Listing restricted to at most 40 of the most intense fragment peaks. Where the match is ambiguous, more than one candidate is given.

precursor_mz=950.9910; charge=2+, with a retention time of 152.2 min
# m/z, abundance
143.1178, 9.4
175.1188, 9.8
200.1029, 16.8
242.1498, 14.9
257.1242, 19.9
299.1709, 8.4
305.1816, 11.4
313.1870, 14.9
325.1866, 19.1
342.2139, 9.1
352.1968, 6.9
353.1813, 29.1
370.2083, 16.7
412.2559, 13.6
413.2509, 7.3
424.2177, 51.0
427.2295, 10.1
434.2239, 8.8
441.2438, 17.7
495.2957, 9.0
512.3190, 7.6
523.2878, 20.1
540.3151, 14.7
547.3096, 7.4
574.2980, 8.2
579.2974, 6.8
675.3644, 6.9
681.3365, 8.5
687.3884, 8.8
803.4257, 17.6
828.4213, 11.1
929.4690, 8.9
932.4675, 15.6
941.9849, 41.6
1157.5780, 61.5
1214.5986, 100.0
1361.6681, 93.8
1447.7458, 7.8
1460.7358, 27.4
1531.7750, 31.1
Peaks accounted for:
305.1816	y3
434.2239	y4
547.3096	y5
675.3644	y6
803.4257	y8
932.4675	y9
1157.5780	y12
579.2974	y12++
1214.5986	y13
1361.6681	y14
681.3365	y14++
1460.7358	y15
1531.7750	y16
200.1029	b2
257.1242	b3
370.2083	b4
441.2438	b5
540.3151	b6
687.3884	b7
352.1968	b4-H2O
353.1813	b4-NH3
424.2177	b5-NH3
523.2878	b6-NH3
342.2139	a4
413.2509	a5
512.3190	a6
941.9849	p-H2O++
242.1498	int. QL
313.1870	int. AQL
Top hit: QAGIAVFGPGAEGAQLEASK, 0.99
PTMs: none; Monoisotopic mass: 1899.9690 Da; Precursor error: -0.8 ppm; Share of listed intensity explained: 86%; Backbone bonds with an ion: 13 of 19; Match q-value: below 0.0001

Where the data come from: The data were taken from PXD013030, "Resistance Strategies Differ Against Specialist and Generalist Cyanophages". Conditions of this sample: organism: Synechococcus; treatment: uninfected. The proteins had been digested by trypsin. Mass spectrometer Q Exactive, fragmentation HCD.